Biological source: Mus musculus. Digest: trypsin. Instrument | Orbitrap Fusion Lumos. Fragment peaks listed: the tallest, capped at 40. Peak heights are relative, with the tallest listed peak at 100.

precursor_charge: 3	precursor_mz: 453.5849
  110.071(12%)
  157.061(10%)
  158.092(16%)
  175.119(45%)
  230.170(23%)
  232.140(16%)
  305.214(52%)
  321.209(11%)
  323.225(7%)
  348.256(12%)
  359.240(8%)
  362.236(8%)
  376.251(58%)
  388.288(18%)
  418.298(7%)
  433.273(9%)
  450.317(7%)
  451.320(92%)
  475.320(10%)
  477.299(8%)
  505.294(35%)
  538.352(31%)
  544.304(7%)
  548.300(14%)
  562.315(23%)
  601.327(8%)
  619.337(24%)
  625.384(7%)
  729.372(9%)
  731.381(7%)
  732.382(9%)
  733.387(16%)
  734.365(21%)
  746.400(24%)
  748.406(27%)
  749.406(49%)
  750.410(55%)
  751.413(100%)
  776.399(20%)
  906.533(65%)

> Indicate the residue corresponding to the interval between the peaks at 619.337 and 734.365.
That is a gap of 115.028, so it matches aspartate (D) (residue mass 115.027).

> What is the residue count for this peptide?
Its length is 8 residues.

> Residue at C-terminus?
Lysine (K).

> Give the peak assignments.
ion	m/z
y1	451.320
y2	538.352
y3	625.384
b1	376.251
b2	505.294
b3	562.315
b4	619.337
b5	734.365
b3-H2O	544.304
b4-H2O	601.327
a1	348.256
a2	477.299
intact tag	305.214

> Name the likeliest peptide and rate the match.
[TMTpro]-AEGGDSSK[TMTpro] 0.99